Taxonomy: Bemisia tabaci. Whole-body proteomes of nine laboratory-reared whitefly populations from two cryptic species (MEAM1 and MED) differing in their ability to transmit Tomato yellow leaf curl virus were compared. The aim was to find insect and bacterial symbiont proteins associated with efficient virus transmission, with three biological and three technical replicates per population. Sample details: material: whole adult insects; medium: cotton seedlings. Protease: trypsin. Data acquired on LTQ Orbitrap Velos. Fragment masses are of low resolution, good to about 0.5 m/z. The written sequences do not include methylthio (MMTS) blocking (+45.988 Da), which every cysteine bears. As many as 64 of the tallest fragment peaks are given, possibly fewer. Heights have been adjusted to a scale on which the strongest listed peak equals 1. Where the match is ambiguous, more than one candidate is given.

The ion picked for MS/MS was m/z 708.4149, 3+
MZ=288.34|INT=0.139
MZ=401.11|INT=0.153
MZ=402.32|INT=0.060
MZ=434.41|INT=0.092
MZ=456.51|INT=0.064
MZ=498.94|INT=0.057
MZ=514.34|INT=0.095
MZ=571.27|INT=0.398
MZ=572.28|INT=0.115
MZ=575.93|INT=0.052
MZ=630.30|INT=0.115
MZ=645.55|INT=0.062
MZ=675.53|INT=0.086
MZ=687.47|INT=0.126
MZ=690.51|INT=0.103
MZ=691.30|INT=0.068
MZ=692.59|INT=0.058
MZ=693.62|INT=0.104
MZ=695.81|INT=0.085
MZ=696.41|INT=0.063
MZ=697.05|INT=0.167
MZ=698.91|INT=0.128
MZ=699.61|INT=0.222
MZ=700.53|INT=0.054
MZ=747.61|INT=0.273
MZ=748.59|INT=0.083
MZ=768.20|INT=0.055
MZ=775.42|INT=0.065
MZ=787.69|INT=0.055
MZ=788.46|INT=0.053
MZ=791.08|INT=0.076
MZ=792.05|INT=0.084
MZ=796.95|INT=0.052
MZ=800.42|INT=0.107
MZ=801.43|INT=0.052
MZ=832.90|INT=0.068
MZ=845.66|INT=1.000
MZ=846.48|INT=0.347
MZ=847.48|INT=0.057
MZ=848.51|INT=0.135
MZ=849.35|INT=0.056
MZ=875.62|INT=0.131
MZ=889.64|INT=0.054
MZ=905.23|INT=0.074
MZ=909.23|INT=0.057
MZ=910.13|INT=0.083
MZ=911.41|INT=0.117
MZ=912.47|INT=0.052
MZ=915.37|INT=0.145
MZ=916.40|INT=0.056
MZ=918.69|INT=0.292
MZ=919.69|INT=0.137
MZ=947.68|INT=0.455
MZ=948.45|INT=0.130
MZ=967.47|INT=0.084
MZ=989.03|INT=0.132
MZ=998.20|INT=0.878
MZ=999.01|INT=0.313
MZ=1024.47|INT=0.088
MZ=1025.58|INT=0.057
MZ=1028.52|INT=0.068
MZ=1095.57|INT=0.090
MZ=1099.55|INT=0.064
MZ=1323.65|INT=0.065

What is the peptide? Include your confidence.
KTGFPVPIAIALDTKGPEIR
How sure: very strong

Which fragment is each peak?
y2 = 288.34, b4 = 434.41, b9++ = 456.51, y4 = 514.34, y5 = 571.27, y5 isotope = 572.28, b6 = 630.30, y13++ = 698.91, y14++ = 747.61, y7 = 800.42, y7 isotope = 801.43, y16++ = 845.66, b9 = 911.41, b9 isotope = 912.47, y8 = 915.37, y8 isotope = 916.40, b18++ = 918.69, y18++ = 947.68, y19-H2O++ = 989.03, y19++ = 998.20, b10 = 1024.47, b10 isotope = 1025.58, y9 = 1028.52, b11 = 1095.57, y10 = 1099.55, b13 = 1323.65

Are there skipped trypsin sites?
2, on the C-terminal side of K1 and K15.

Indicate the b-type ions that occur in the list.
b4, b6, b9, b10, b11, b13 and b18.

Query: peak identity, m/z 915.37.
m/z 915.37 is assigned as y8, that is, the last 8 residues (DTKGPEIR), charge 1+.